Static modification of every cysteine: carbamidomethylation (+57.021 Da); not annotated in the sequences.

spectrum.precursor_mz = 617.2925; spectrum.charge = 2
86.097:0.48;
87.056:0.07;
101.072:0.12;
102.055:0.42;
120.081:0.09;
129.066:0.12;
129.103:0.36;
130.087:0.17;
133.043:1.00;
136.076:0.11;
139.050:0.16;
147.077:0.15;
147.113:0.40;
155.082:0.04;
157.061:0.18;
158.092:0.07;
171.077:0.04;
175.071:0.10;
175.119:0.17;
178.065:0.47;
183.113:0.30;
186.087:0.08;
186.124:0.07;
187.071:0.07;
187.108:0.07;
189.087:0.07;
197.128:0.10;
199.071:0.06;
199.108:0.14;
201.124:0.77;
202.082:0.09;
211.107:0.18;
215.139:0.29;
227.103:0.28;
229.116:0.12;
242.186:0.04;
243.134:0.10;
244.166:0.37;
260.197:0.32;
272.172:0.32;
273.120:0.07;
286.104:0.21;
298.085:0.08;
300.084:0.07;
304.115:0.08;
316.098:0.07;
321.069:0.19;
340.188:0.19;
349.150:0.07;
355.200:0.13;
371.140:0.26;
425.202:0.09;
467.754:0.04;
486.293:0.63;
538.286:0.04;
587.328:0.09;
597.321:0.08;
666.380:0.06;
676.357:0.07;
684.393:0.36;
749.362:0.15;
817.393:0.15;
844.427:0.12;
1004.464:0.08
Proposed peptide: SSELTEDVEPK [99%]
Modified residues: none | Elemental formula: C51H84N12O23 | Monoisotopic mass: 1232.5772 Da | Share of listed intensity explained: 27% | Bond coverage: 5 of 10 | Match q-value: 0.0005 | Organism: Felis catus
Peaks accounted for: L/I immonium (86.10), E immonium (102.06), y1-H2O (129.10), y1-NH3 (130.09), a2 (147.08), y1 (147.11), b2-H2O (157.06), b2 (175.07), y2 (244.17), b3-H2O (286.10), b3 (304.12), y3-H2O (355.20), y7 (817.39)

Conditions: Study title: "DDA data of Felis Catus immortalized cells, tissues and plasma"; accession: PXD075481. The sample comes from Felis catus. Recorded for this sample: material: brain tissue; health: healthy. Protease used: trypsin. The fragmentation method was HCD, and the measurements were made on Q Exactive HF.